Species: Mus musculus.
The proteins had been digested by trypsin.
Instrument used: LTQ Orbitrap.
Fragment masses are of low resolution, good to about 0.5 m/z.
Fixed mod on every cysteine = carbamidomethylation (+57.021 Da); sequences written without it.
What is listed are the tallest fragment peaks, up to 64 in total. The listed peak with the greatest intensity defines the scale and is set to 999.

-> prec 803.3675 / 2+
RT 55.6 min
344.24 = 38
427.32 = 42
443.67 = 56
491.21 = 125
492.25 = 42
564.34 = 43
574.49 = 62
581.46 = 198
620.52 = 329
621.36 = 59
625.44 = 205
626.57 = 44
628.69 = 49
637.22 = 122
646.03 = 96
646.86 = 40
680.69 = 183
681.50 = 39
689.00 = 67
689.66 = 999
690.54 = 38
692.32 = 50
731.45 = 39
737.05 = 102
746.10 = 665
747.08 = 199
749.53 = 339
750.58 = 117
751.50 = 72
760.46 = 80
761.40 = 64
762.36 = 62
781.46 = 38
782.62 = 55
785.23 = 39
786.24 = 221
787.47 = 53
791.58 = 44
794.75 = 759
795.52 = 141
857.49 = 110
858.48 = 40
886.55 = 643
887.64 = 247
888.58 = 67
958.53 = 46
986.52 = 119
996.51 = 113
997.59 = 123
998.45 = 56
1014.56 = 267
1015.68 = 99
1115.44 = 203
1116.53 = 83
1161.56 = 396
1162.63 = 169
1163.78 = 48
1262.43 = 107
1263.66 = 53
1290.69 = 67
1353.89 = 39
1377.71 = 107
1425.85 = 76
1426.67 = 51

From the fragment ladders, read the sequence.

The precursor ion (m/z 803.3675, charge 2+) has a neutral mass of 1604.720 Da.

The y series goes from the C-terminus, and its starting value is water plus a proton (19.018):
y(n) 344.24: +325.22 = an unread stretch
y(n) 491.21: +146.97 = F
y(n) 620.52: +129.31 = E
y(n) 749.53: +129.01 = E
y(n) 886.55: +137.02 = H
y(n) 1014.56: +128.01 = K/Q
y(n) 1161.56: +147.00 = F
y(n) 1290.69: +129.13 = E
y(n) 1377.71: +87.02 = S
What remains between the final y ion and the whole peptide (MH+)? 228.02 = a gap that may be D + L/I, or E + V, or M + P, or N + N (this step gives no order)

b-ion series, N-terminus onward, starting at 1.007 (a proton):
b(n) 857.49: +856.48 = an unread stretch
b(n) 986.52: +129.03 = E
b(n) 1115.44: +128.92 = E
b(n) 1262.43: +146.99 = F
b(n) 1425.85: +163.42 = Y
Remaining mass between the last b ion and MH+ - H2O: 161.87 = an unread stretch

That gives <228.02>SEF(K/Q)HEEFY<161.87>; these steps do not settle the rest.

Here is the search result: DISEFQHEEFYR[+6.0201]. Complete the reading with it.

The gap of 228.02 is DI, calculated 228.111.
The gap of 161.87 is R[+6.0201], calculated 162.121.
Its calculated mass is 1604.720 Da, and the precursor gives 1604.720.

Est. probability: 99%
Fragment assignments:
- 344.24: y2
- 491.21: y3
- 620.52: y4
- 749.53: y5
- 886.55: y6
- 1014.56: y7
- 1161.56: y8
- 581.46: y8²⁺
- 1290.69: y9
- 646.03: y9²⁺
- 1377.71: y10
- 689.66: y10²⁺
- 746.10: y11²⁺
- 857.49: b7
- 986.52: b8
- 1115.44: b9
- 1262.43: b10
- 1425.85: b11
- 731.45: y5-H2O
- 996.51: y7-H2O
- 997.59: y7-NH3
- 737.05: y11-H2O²⁺
- 427.32: b4-H2O
- 574.49: b5-H2O
- 564.34: a5
- 692.32: a6
- 958.53: a8
- 794.75: precursor-H2O²⁺
- 492.25: y3 M+1
- 621.36: y4 M+1
- 750.58: y5 M+1
- 858.48: b7 M+1
- 887.64: y6 M+1
- 998.45: y7-NH3 M+1
- 1015.68: y7 M+1
- 1116.53: b9 M+1
- 1162.63: y8 M+1
- 1426.67: b11 M+1